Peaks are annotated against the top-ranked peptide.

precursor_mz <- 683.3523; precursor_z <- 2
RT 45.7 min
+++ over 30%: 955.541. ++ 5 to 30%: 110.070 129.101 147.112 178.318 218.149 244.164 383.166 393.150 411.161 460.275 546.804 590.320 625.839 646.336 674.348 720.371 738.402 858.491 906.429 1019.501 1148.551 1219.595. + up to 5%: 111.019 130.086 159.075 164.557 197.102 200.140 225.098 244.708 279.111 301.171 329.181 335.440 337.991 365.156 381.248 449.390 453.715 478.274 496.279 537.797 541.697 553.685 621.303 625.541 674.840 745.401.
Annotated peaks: 147.112 y(1) +K | 218.149 y(2) +A | 460.275 y(4) +LE | 646.336 y(6) +AD | 745.401 y(7) +V | 858.491 y(8) +L | 955.541 y(9) +P | 478.274 y(9)++ | 546.804 y(10)++ +H | 590.320 y(11)++ +S | 625.839 y(12)++ +A | 411.161 b(4) | 621.303 b(6) +PL | 720.371 b(7) +V | 906.429 b(9) +AD | 453.715 b(9)++ | 1019.501 b(10) +L | 1148.551 b(11) +E | 1219.595 b(12) +A | 129.101 y(1)-H2O | 130.086 y(1)-NH3 | 200.140 y(2)-H2O | 329.181 y(3)-H2O | 537.797 y(10)-H2O++ | 393.150 b(4)-H2O | 159.075 a(2) | 383.166 a(4) | 674.348 parent-H2O++ | 674.840 parent-NH3++ | 197.102 int(SH-CO) | 225.098 int(SH) | 381.248 int(PLVA) | 110.070 imm(H)
Best hit: DASHPLVADLEAK - secure, 99%
Calculated mass: 1364.6936 Da; Explained intensity: 86%; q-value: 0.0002; Specificity: one end was not made by the enzyme; Order taken from the database: A8-D9

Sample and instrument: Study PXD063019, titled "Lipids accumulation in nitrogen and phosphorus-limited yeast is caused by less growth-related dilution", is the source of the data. The study's record names Yarrowia lipolytica and Rhodotorula toruloides. Experimental condition: strain: IFO0880; material: cells; method: label-free data-dependent acquisition, Orbitrap Fusion Lumos. The peptides come from proteins digested with trypsin. The peptide ions were fragmented by HCD.